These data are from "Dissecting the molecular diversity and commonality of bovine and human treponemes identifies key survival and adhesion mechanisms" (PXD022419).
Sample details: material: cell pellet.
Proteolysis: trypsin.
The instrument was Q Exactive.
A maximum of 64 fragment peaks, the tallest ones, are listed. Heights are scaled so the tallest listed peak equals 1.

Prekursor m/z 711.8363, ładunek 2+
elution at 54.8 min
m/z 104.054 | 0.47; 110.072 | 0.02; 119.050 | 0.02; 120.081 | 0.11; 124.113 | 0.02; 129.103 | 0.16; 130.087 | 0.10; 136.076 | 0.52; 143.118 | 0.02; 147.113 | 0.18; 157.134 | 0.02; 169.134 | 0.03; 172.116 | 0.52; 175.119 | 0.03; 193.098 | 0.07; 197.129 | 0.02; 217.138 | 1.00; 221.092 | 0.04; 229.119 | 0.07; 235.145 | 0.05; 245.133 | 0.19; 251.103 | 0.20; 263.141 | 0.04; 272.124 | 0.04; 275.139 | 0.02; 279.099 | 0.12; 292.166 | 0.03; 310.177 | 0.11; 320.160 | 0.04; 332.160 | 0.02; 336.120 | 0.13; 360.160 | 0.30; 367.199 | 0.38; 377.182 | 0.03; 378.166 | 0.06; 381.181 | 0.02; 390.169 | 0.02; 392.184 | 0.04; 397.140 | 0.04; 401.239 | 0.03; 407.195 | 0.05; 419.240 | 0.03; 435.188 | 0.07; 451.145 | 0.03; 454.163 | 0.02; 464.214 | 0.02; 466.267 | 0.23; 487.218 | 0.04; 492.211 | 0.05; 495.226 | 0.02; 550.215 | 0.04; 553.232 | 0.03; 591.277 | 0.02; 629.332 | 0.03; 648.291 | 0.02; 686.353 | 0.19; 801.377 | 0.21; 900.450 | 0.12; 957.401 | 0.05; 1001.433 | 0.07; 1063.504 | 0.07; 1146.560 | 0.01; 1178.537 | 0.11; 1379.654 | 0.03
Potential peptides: {"MLDYVDGYVGYK": 0.99}
Formula: C66H95N13O20S
Explained intensity: 79%
Protein: Microcystin LR degradation protein MlrC (HMPREF9195_01394, A0AA87NPS9)
Residues: 146-157
Precursor neutral mass: 1421.658 Da
Order not shown by the fragments: M1-L2
Ions assigned:
m/z 104.054 | 0.47 (immonium M); 110.072 | 0.02 (?); 119.050 | 0.02 (?); 120.081 | 0.11 (?); 124.113 | 0.02 (?); 129.103 | 0.16 (y1-H2O); 130.087 | 0.10 (y1-NH3); 136.076 | 0.52 (immonium Y); 143.118 | 0.02 (?); 147.113 | 0.18 (y1); 157.134 | 0.02 (?); 169.134 | 0.03 (?); 172.116 | 0.52 (?); 175.119 | 0.03 (?); 193.098 | 0.07 (GY-CO internal); 197.129 | 0.02 (?); 217.138 | 1.00 (a2); 221.092 | 0.04 (GY internal); 229.119 | 0.07 (LD internal); 235.145 | 0.05 (YV-CO internal); 245.133 | 0.19 (b2); 251.103 | 0.20 (DY-CO internal); 263.141 | 0.04 (YV internal); 272.124 | 0.04 (VDG internal); 275.139 | 0.02 (?); 279.099 | 0.12 (DY internal); 292.166 | 0.03 (y2-H2O); 310.177 | 0.11 (y2); 320.160 | 0.04 (GYV internal); 332.160 | 0.02 (?); 336.120 | 0.13 (DGY internal); 360.160 | 0.30 (b3); 367.199 | 0.38 (y3); 377.182 | 0.03 (GYVG internal); 378.166 | 0.06 (DYV internal); 381.181 | 0.02 (?); 390.169 | 0.02 (?); 392.184 | 0.04 (y7-H2O(2+)); 397.140 | 0.04 (?); 401.239 | 0.03 (?); 407.195 | 0.05 (?); 419.240 | 0.03 (?); 435.188 | 0.07 (YVDG internal); 451.145 | 0.03 (?); 454.163 | 0.02 (?); 464.214 | 0.02 (?); 466.267 | 0.23 (y4); 487.218 | 0.04 (?); 492.211 | 0.05 (?); 495.226 | 0.02 (?); 550.215 | 0.04 (?); 553.232 | 0.03 (?); 591.277 | 0.02 (?); 629.332 | 0.03 (y5); 648.291 | 0.02 (?); 686.353 | 0.19 (y6); 801.377 | 0.21 (y7); 900.450 | 0.12 (y8); 957.401 | 0.05 (b8); 1001.433 | 0.07 (?); 1063.504 | 0.07 (y9); 1146.560 | 0.01 (?); 1178.537 | 0.11 (y10); 1379.654 | 0.03 (?)